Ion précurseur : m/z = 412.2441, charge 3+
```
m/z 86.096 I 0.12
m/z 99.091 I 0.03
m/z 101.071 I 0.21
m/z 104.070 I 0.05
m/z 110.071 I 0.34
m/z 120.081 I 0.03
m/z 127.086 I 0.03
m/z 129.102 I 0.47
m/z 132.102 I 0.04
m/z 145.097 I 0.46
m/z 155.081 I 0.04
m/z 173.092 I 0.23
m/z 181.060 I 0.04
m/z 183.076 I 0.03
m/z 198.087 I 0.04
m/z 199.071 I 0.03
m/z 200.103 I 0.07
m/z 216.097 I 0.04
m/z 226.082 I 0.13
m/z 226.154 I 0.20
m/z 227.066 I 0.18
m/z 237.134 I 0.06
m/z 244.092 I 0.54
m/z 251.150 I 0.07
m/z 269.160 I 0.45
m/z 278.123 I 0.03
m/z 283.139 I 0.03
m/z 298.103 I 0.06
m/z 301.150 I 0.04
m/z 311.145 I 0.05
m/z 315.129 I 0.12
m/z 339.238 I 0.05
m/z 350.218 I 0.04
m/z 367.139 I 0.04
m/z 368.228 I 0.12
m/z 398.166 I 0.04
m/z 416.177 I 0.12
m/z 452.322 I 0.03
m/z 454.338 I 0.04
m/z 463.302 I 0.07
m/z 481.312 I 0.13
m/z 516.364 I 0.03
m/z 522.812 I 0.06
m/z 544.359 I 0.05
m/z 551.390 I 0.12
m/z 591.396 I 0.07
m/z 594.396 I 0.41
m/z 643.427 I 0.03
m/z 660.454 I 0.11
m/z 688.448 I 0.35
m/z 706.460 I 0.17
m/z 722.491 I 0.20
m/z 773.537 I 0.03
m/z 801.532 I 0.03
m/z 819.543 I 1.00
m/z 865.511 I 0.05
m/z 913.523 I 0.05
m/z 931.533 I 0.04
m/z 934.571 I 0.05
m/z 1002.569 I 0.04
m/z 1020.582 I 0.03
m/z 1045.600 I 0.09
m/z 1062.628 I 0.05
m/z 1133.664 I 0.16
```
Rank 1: TAQDPKLLVHL (firm, 99%)
Modified residues: none | Mass error: +1.9 ppm | Intensity explained: 76% | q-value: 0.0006 | Protein match: Splicing factor 3B subunit 2 (SF3B2, Q13435) | Position in protein: 481-491 | Precursor neutral mass: 1233.710 Da
Assigned peaks:
```
m/z 86.096 I 0.12 imm. L/I
m/z 99.091 I 0.03 unknown
m/z 101.071 I 0.21 imm. Q
m/z 104.070 I 0.05 unknown
m/z 110.071 I 0.34 imm. H
m/z 120.081 I 0.03 unknown
m/z 127.086 I 0.03 unknown
m/z 129.102 I 0.47 unknown
m/z 132.102 I 0.04 y1+
m/z 145.097 I 0.46 a2+
m/z 155.081 I 0.04 b2-H2O+
m/z 173.092 I 0.23 b2+
m/z 181.060 I 0.04 unknown
m/z 183.076 I 0.03 unknown
m/z 198.087 I 0.04 unknown
m/z 199.071 I 0.03 unknown
m/z 200.103 I 0.07 int AQ
m/z 216.097 I 0.04 int QD-CO
m/z 226.082 I 0.13 unknown
m/z 226.154 I 0.20 int PK
m/z 227.066 I 0.18 unknown
m/z 237.134 I 0.06 int VH
m/z 244.092 I 0.54 int QD
m/z 251.150 I 0.07 y2-H2O+
m/z 269.160 I 0.45 y2+
m/z 278.123 I 0.03 unknown
m/z 283.139 I 0.03 b3-H2O+
m/z 298.103 I 0.06 unknown
m/z 301.150 I 0.04 b3+
m/z 311.145 I 0.05 unknown
m/z 315.129 I 0.12 int AQD
m/z 339.238 I 0.05 int PKL
m/z 350.218 I 0.04 y3-H2O+
m/z 367.139 I 0.04 unknown
m/z 368.228 I 0.12 y3+
m/z 398.166 I 0.04 b4-H2O+
m/z 416.177 I 0.12 b4+
m/z 452.322 I 0.03 int PKLL
m/z 454.338 I 0.04 int KLLV
m/z 463.302 I 0.07 y4-H2O+
m/z 481.312 I 0.13 y4+
m/z 516.364 I 0.03 unknown
m/z 522.812 I 0.06 y9-H2O++
m/z 544.359 I 0.05 unknown
m/z 551.390 I 0.12 int PKLLV
m/z 591.396 I 0.07 unknown
m/z 594.396 I 0.41 y5+
m/z 643.427 I 0.03 unknown
m/z 660.454 I 0.11 unknown
m/z 688.448 I 0.35 int PKLLVH
m/z 706.460 I 0.17 unknown
m/z 722.491 I 0.20 y6+
m/z 773.537 I 0.03 unknown
m/z 801.532 I 0.03 unknown
m/z 819.543 I 1.00 y7+
m/z 865.511 I 0.05 unknown
m/z 913.523 I 0.05 unknown
m/z 931.533 I 0.04 unknown
m/z 934.571 I 0.05 y8+
m/z 1002.569 I 0.04 unknown
m/z 1020.582 I 0.03 unknown
m/z 1045.600 I 0.09 y9-NH3+
m/z 1062.628 I 0.05 y9+
m/z 1133.664 I 0.16 y10+
```

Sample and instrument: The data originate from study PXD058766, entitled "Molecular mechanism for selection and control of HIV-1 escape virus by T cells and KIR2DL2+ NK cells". Species listed for the study: Homo sapiens and Human immunodeficiency virus 1. HLA class I-peptide complexes immunoprecipitated with W6/32 from infected cells, acid-eluted, RP-HPLC pre-fractionated into odd/even pools; nanoLC C18 60 min gradient, Q Exactive HF-X DDA, HCD. The sample: strain: CD4.221-C*12:02; material: B lymphoblastoid cells; treatment: HIV-1 NL4-3 infection; genotype: virus wild type; time: 3 days post infection; extract: HLA class I peptides (W6/32 immunoprecipitation); fraction: odd fraction pool. Peptides analyzed as is, no protease digest.